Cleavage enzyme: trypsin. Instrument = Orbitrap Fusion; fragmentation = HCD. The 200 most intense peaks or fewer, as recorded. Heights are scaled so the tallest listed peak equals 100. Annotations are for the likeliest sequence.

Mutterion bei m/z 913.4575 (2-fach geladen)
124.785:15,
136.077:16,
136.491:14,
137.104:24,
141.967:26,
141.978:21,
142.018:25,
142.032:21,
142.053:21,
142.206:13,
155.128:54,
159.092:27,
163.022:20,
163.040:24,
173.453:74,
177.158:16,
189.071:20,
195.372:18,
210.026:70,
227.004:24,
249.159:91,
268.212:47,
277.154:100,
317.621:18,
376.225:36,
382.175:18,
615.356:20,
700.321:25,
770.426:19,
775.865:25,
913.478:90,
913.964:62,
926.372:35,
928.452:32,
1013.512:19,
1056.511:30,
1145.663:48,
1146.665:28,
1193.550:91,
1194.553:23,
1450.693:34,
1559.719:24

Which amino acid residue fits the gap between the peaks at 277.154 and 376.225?
Taking the difference yields 99.071, in agreement with valine (V), residue mass 99.068.

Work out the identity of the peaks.
- 136.077: imm. Y
- 155.128: y1
- 249.159: a2
- 268.212: y2
- 277.154: b2
- 376.225: b3
- 615.356: b6-H2O
- 700.321: y6
- 770.426: b7
- 928.452: y8
- 1013.512: b9
- 1056.511: y9
- 1193.550: y10
- 1194.553: y10 13C
- 1450.693: y13

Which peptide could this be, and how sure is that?
IYVASVHQDLSDDDIK[Label:13C(6)15N(2)]
Probability correct: 99%

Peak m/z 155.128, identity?
m/z 155.128 corresponds to y1, i.e. the last residue (K), charge 1+.

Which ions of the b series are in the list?
b2, b3, b7 and b9.